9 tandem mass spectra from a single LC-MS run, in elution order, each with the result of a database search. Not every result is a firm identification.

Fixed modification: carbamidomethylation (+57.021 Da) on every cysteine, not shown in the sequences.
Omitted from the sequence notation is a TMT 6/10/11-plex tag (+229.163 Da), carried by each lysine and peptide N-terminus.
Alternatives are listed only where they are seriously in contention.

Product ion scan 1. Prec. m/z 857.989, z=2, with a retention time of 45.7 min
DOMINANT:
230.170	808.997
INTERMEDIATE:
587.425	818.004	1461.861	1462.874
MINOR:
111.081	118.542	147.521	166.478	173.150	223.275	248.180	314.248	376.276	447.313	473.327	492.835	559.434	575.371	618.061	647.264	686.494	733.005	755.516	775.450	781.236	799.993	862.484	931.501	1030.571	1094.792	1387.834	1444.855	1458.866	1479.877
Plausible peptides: {"KVS[Phospho]SAEGAAK": "95%"}
PTMs: phosphorylation on S3 | Protein match: Non-histone chromosomal protein HMG-14 (HMGN1, P05114) | Location: 5-14 | Organism: Homo sapiens | Residues the ladder does not order: A5-E6, G7-A8
Peak assignments:
mz,ion
376.276,y_1
447.313,y_2
575.371,y_4
775.450,y_6
862.484,y_7
587.425,b_1
686.494,b_2
931.501,y_8-H3PO4
1030.571,y_9-H3PO4
755.516,b_3-H3PO4
559.434,a_1
808.997,precursor-H3PO4^2
230.170,tag ion

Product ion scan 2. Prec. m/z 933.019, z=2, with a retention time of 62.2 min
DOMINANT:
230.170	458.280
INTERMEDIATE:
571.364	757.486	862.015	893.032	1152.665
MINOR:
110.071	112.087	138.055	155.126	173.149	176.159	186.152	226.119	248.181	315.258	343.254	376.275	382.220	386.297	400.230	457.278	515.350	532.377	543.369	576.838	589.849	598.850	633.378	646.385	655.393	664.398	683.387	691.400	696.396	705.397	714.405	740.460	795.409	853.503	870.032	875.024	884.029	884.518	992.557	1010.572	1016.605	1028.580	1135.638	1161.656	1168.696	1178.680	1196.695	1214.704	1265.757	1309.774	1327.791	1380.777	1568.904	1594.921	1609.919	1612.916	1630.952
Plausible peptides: {"LDIPT[Phospho]GTTPQRK": "90%", "LDIPTGTT[Phospho]PQRK": "10%"}
The site of the modification is ambiguous.
PTMs: phosphorylation on T5 | Protein match: Kinesin-like protein KIF11 (KIF11, P52732) | Location: 919-930 | Organism: Homo sapiens | Residues the ladder does not order: P4-T5, G6-T8, P9-Q10
Peak assignments (top candidate):
mz,ion
376.275,y_1
532.377,y_2
757.486,y_4
1016.605,y_7
343.254,b_1
458.280,b_2
571.364,b_3
515.350,y_2-NH3
740.460,y_4-NH3
1196.695,y_9-H3PO4
598.850,y_9-H3PO4^2
1309.774,y_10-H3PO4
655.393,y_10-H3PO4^2
1010.572,b_8-H3PO4
696.396,b_11-H3PO4^2
315.258,a_1
543.369,a_3
884.029,precursor-H3PO4^2
226.119,internal-PQ
382.220,internal-PQR
112.087,Imm-R-NH3
230.170,tag ion

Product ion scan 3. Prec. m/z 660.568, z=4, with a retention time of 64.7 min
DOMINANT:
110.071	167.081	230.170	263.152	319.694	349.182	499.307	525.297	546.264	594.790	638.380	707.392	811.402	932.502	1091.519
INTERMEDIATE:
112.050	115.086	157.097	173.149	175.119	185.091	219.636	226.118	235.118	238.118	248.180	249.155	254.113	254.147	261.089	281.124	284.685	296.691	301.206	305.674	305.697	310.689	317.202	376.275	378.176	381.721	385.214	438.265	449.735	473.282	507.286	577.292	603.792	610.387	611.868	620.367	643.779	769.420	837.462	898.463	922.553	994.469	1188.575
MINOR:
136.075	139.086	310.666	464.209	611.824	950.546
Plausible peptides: {"AHSLMELSPSAPPGGS[Phospho]PHLDSSR": "99%"}
PTMs: phosphorylation on S16 | Protein match: Stromal interaction molecule 1 (STIM1, Q13586) | Location: 593-615 | Organism: Homo sapiens | Residues the ladder does not order: L7-A11, P12-S16, P17-H18
Peak assignments:
mz,ion
175.119,y_1
349.182,y_3
464.209,y_4
577.292,y_5
811.402,y_7
643.779,y_12^2
301.206,b_1
438.265,b_2
219.636,b_2^2
525.297,b_3
263.152,b_3^2
638.380,b_4
319.694,b_4^2
769.420,b_5
385.214,b_5^2
898.463,b_6
449.735,b_6^2
994.469,y_10-H3PO4
1091.519,y_11-H3PO4
546.264,y_11-H3PO4^2
1188.575,y_12-H3PO4
594.790,y_12-H3PO4^2
507.286,b_3-H2O
254.147,b_3-H2O^2
620.367,b_4-H2O
310.689,b_4-H2O^2
610.387,a_4
157.097,internal-SP-CO
167.081,internal-SP-H2O
185.091,internal-SP
235.118,internal-PH
261.089,internal-ME
110.071,Imm-H
230.170,tag ion

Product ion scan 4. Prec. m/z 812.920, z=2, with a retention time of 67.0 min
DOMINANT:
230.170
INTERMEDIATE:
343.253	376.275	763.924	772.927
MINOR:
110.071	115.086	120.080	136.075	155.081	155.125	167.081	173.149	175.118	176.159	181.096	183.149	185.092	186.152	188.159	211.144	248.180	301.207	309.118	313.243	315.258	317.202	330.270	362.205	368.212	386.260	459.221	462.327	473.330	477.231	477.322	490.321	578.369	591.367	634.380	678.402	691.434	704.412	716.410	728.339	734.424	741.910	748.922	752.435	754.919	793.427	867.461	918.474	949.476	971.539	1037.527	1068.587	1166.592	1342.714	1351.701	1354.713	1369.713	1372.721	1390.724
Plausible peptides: {"LFTSDSS[Phospho]TTK": "60%", "LFTSDS[Phospho]STTK": "25%", "none of these": "15%"}
The site of the modification is ambiguous.
Protein match: Cell division cycle protein 27 homolog (CDC27, P30260) | Location: 381-390 | Organism: Homo sapiens
Peak assignments (top candidate):
mz,ion
376.275,y_1
477.322,y_2
578.369,y_3
343.253,b_1
490.321,b_2
591.367,b_3
678.402,b_4
793.427,b_5
728.339,y_4-NH3
734.424,y_5-H3PO4
1037.527,y_8-H3PO4
949.476,b_7-H3PO4
315.258,a_1
462.327,a_2
763.924,precursor-H3PO4^2
120.080,Imm-F
230.170,tag ion

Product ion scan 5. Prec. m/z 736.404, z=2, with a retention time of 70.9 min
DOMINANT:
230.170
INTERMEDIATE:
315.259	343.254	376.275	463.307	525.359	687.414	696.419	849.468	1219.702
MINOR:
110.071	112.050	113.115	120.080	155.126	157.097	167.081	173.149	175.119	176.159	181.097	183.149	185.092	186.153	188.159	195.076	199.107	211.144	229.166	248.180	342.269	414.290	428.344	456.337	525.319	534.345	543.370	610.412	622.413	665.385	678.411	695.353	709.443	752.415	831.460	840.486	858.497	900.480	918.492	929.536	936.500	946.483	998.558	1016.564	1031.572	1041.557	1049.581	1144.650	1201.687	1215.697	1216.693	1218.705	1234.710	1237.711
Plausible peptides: {"ILS[Phospho]PSMASK": "99%"}
PTMs: phosphorylation on S3 | Protein match: Transforming acidic coiled-coil-containing protein 3 (TACC3, Q9Y6A5) | Location: 69-77 | Organism: Homo sapiens | Residues the ladder does not order: none
Peak assignments:
mz,ion
376.275,y_1
463.307,y_2
534.345,y_3
665.385,y_4
752.415,y_5
849.468,y_6
343.254,b_1
456.337,b_2
831.460,y_6-H2O
918.492,y_7-H3PO4
1031.572,y_8-H3PO4
525.359,b_3-H3PO4
622.413,b_4-H3PO4
709.443,b_5-H3PO4
840.486,b_6-H3PO4
998.558,b_8-H3PO4
315.259,a_1
428.344,a_2
687.414,precursor-H3PO4^2
157.097,internal-PS-CO
167.081,internal-PS-H2O
185.092,internal-PS
230.170,tag ion

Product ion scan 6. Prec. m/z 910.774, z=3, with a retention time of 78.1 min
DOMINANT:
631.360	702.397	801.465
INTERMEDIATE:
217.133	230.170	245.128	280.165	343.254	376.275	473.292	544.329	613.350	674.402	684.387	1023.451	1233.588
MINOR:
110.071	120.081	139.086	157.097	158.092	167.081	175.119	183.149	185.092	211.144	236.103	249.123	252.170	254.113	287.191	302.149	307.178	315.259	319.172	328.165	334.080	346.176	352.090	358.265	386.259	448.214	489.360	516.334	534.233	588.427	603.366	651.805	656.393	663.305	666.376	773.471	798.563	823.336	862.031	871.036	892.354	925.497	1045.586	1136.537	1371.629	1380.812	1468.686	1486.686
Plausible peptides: {"GVSASAVPFTPSS[Phospho]PLLSCSQEGSR": "90%", "GVSASAVPFTPS[Phospho]SPLLSCSQEGSR": "5%"}
The site of the modification is ambiguous.
PTMs: phosphorylation on S13 | Protein match: ARF GTPase-activating protein GIT1 (GIT1, Q9Y2X7) | Location: 559-582 | Organism: Homo sapiens | Residues the ladder does not order: P8-F9, T10-S13, L16-S17, S19-Q20, G22-S23
Peak assignments (top candidate):
mz,ion
175.119,y_1
319.172,y_3
448.214,y_4
663.305,y_6
823.336,y_7
1023.451,y_9
1136.537,y_10
1233.588,y_11
287.191,b_1
386.259,b_2
473.292,b_3
544.329,b_4
631.360,b_5
702.397,b_6
801.465,b_7
1045.586,b_9
158.092,y_1-NH3
302.149,y_3-NH3
892.354,y_8-H2O
651.805,y_12-H3PO4^2
1486.686,y_14-H3PO4
613.350,b_5-H2O
684.387,b_6-H2O
358.265,a_2
516.334,a_4
603.366,a_5
674.402,a_6
773.471,a_7
157.097,internal-PS-CO
167.081,internal-PS-H2O
183.149,internal-PL-CO
185.092,internal-PS
211.144,internal-PL
217.133,internal-PF-CO
245.128,internal-PF
249.123,internal-FT
328.165,internal-PFT-H2O
334.080,internal-PSS[Phospho]-H2O
346.176,internal-PFT
352.090,internal-PSS[Phospho]
120.081,Imm-F
230.170,tag ion

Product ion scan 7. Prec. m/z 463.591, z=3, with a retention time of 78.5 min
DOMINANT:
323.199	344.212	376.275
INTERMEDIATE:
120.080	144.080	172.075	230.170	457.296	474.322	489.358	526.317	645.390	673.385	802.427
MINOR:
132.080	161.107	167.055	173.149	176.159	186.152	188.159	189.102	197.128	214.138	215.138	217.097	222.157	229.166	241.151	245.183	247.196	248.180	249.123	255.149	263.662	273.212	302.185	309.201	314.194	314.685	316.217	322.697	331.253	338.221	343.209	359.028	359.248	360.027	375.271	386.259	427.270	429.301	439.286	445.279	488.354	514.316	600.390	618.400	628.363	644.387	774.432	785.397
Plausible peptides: {"NLS[Phospho]FEIK": "99%"}
PTMs: phosphorylation on S3 | Protein match: Tyrosine-protein phosphatase non-receptor type 12 (PTPN12, Q05209) | Location: 433-439 | Organism: Homo sapiens | Residues the ladder does not order: S3-F4
Peak assignments:
mz,ion
376.275,y_1
489.358,y_2
245.183,y_2^2
618.400,y_3
344.212,b_1
457.296,b_2
359.248,y_1-NH3
600.390,y_3-H2O
439.286,b_2-H2O
526.317,b_3-H3PO4
673.385,b_4-H3PO4
802.427,b_5-H3PO4
316.217,a_1
429.301,a_2
120.080,Imm-F
230.170,tag ion

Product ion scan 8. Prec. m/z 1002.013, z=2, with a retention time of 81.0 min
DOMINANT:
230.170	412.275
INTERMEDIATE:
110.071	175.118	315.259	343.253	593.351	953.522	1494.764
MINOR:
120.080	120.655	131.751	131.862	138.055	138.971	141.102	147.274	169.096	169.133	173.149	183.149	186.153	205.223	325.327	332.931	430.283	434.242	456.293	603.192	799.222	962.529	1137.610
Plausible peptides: {"LS[Phospho]PTFPESIEHPLAR": "45%", "LSPT[Phospho]FPESIEHPLAR": "30%", "LSPTFPES[Phospho]IEHPLAR": "15%"}
The site of the modification is ambiguous.
Protein match: RNA-binding E3 ubiquitin-protein ligase MEX3C (MEX3C, Q5U5Q3) | Location: 544-558 | Organism: Homo sapiens
Peak assignments (top candidate):
mz,ion
175.118,y_1
456.293,y_4
593.351,y_5
343.253,b_1
412.275,b_2-H3PO4
315.259,a_1
110.071,Imm-H
120.080,Imm-F
230.170,tag ion

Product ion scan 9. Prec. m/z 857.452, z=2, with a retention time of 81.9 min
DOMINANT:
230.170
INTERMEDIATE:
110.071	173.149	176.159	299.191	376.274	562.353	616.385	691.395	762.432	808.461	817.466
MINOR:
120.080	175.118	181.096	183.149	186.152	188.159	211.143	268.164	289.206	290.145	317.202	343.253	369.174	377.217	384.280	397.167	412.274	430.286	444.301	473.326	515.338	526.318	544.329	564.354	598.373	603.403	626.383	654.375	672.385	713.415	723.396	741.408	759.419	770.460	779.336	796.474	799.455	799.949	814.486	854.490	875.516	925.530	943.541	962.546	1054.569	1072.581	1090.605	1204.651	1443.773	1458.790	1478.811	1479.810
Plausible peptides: {"S[Phospho]LNQSLAEWK": "98%"}
PTMs: phosphorylation on S1 | Protein match: Sodium/potassium-transporting ATPase subunit beta-3 (ATP1B3, P54709) | Location: 8-17 | Organism: Homo sapiens | Residues the ladder does not order: none
Peak assignments:
mz,ion
376.274,y_1
562.353,y_2
691.395,y_3
762.432,y_4
875.516,y_5
962.546,y_6
1090.605,y_7
1204.651,y_8
397.167,b_1
412.274,b_2-H3PO4
526.318,b_3-H3PO4
654.375,b_4-H3PO4
741.408,b_5-H3PO4
854.490,b_6-H3PO4
925.530,b_7-H3PO4
1054.569,b_8-H3PO4
369.174,a_1
808.461,precursor-H3PO4^2
230.170,tag ion

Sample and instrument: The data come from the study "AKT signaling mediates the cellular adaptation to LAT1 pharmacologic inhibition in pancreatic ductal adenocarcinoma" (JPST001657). Sample organism: Homo sapiens. The study asks how pancreatic cancer cells adapt to pharmacologic inhibition of the amino acid transporter LAT1. MIA PaCa-2 cells were treated with the LAT1 inhibitor JPH203, and a second experiment combined it with the AKT inhibitor MK-2206. Each experiment is one TMT-multiplexed set: the phosphoproteomics set was enriched by IMAC and run as several fractions, and the combination set was run as two runs. Protease: trypsin. Mass spectrometer: Q Exactive.